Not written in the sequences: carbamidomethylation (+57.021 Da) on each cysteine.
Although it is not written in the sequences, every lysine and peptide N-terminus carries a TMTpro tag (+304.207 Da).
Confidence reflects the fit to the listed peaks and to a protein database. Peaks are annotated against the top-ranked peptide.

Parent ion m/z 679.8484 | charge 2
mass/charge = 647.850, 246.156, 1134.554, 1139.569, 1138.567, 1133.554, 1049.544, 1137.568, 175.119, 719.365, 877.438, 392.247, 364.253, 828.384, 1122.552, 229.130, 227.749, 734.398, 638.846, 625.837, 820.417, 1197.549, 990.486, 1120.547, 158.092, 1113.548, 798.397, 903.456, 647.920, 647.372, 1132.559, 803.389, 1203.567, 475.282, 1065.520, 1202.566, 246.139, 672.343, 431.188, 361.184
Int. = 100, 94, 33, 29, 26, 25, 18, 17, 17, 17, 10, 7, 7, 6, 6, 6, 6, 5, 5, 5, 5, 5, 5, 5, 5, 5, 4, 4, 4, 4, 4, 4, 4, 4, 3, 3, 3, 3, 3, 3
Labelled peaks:
175.12,y1
246.16,y2
361.18,y3
719.37,y7
820.42,y8
392.25,b1
798.40,b5
1113.55,b8
158.09,y1-NH3
229.13,y2-NH3
431.19,y4-NH3
803.39,y8-NH3
903.46,y9-CH4SO
475.28,b2-CH4SO
647.37,b4-CH4SO
734.40,b5-CH4SO
1049.54,b8-CH4SO
364.25,a1
647.85,precursor-CH4SO^2+
Peptide call: SM[Oxidation]TASLSDAR [0.99]
Calculated mass: 1357.6832 Da
Precursor mass error: -0.7 ppm
Share of listed intensity explained: 60%
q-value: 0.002
Source protein: Protein transport protein Sec24A (SEC24A, O95486)
Protein's organism: Homo sapiens
Observed mass: 1357.682 Da

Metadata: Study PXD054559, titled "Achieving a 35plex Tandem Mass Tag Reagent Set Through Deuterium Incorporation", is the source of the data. The sample derives from Homo sapiens. The protease here was trypsin. Ion dissociation was performed by HCD.